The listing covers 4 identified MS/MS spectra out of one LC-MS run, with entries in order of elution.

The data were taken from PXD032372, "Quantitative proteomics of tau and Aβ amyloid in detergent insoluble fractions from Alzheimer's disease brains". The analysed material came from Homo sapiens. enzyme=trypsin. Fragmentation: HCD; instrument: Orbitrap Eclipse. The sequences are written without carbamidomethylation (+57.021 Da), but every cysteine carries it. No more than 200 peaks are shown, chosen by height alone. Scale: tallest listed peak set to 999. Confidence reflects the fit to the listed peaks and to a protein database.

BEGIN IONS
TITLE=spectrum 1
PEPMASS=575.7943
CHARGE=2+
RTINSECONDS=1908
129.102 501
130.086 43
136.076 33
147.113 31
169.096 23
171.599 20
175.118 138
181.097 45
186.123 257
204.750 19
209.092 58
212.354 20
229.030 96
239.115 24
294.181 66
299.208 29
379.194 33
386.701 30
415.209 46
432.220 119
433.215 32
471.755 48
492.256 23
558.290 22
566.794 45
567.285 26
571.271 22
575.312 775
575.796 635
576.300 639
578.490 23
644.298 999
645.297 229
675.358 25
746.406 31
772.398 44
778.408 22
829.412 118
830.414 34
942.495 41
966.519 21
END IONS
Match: [Gln->pyro-Glu]-QPLGKPDQER
Confidence: confident, 99%
Matched intensity: 67%
Residues whose order the peaks leave open: Q1-P2, P6-D7, Q8-E9
Peak annotations:
y1	175.118
a2	181.097
internal GK	186.123
b2	209.092
a3	294.181
internal LGK	299.208
b4	379.194
y6^2+	386.701
y7^2+	415.209
y3	432.220
y8^2+	471.755
parent-H2O^2+	566.794
parent-NH3^2+	567.285
parent^2+	575.796
parent^2+ isotope	576.300
y5	644.298
y5 isotope	645.297
y6	772.398
y7	829.412
y7 isotope	830.414
y8	942.495

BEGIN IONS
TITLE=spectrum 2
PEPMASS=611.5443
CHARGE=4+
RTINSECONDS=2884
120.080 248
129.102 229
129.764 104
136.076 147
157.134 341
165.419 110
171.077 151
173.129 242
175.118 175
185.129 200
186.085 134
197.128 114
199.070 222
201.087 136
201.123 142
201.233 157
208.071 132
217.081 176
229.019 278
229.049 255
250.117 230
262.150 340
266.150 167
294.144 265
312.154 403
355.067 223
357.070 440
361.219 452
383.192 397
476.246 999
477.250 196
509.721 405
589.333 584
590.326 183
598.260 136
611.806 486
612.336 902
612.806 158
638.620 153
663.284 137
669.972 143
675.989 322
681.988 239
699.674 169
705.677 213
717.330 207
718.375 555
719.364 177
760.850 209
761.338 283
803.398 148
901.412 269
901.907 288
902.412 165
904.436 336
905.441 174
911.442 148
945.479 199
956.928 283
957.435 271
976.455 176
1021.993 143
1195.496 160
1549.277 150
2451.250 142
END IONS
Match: ESLALQGTHEKDTEGEELDVSR
Confidence: probable, 90%
Matched intensity: 39%
Residues whose order the peaks leave open: E1-S2, L3-A4, L5-Q6, G7-E14, G15-E16
Peak annotations:
y1	175.118
b2-H2O	199.070
b2	217.081
y2	262.150
b3-H2O	312.154
y3	361.219
b4-H2O	383.192
y4	476.246
y4 isotope	477.250
y5	589.333
y6	718.375
y16^2+	901.412
y16^2+ isotope	901.907
y16^2+ 2nd isotope	902.412
y8	904.436
y8 isotope	905.441
y17-NH3^2+	956.928
y17-NH3^2+ isotope	957.435
y18^2+	1021.993

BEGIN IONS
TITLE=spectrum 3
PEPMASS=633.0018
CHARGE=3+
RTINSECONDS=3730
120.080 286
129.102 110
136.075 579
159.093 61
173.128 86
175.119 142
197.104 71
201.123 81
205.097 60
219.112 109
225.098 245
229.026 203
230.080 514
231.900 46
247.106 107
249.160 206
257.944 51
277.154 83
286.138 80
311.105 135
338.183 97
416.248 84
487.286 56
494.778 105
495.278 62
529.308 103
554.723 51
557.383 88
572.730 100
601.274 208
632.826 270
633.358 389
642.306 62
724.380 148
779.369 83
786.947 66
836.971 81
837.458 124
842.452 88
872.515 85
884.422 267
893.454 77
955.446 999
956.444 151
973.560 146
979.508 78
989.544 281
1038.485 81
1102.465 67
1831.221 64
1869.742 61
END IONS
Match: SHTVQFSHTDSIGLVLR
Confidence: probable, 90%
Matched intensity: 15%
Residues whose order the peaks leave open: S1-H2, T3-H8, D10-I12, G13-L16
Peak annotations:
immonium F	120.080
y1	175.119
a2	197.104
b2	225.098
y9^2+	487.286
y5	557.383
y15^2+	836.971
y8	872.515
y9	973.560

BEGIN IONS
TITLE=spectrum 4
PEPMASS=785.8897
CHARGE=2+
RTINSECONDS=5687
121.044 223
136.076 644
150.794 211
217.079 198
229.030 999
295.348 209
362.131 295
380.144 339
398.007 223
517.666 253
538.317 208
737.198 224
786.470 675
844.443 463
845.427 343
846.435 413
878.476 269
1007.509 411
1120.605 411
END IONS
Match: DTYALEQSLEFVR
Confidence: probable, 90%
Matched intensity: 37%
Residues whose order the peaks leave open: D1-T2, Q7-R13
Peak annotations:
immonium Y	136.076
b2	217.079
b3-H2O	362.131
b3	380.144
y7	878.476
y8	1007.509
y9	1120.605